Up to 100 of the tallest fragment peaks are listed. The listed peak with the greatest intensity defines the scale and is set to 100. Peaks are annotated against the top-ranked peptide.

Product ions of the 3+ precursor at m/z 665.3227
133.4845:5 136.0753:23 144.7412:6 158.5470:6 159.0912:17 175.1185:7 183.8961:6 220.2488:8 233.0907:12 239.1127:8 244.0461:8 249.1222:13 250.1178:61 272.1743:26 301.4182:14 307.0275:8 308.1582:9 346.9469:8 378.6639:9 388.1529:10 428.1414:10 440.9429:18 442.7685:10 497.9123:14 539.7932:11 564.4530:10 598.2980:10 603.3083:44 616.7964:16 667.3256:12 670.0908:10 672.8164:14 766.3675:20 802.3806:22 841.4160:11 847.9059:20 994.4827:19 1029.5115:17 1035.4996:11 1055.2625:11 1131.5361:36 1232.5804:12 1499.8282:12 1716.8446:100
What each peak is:
- y_1 +R, 175.1185
- y_5, 603.3083
- y_6 +Y, 766.3675
- y_8 +DL, 994.4827
- y_9 +H, 1131.5361
- y_10 +T, 1232.5804
- y_10(2+), 616.7964
- y_13(2+) +EIE, 802.3806
- y_14 +L, 1716.8446
- a_2, 250.1178
- int(TH), 239.1127
- immonium Y, 136.0753
ID: NYLEIETHDLYGEIER - high, 99%
Chemical formula: C88H132N22O31 | Theoretical neutral mass: 1992.9429 Da | Mass error: +1.7 ppm | Intensity explained: 50% | Backbone bonds with an ion: 8 of 15 | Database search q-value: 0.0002

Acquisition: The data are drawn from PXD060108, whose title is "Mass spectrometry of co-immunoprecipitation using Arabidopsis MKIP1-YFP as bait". The sample was obtained from Arabidopsis thaliana. Protease: trypsin. What were the spectra measured on? Q Exactive. These are deconvoluted peaks, so an ion of higher charge, the precursor included, can appear at its 1+ m/z.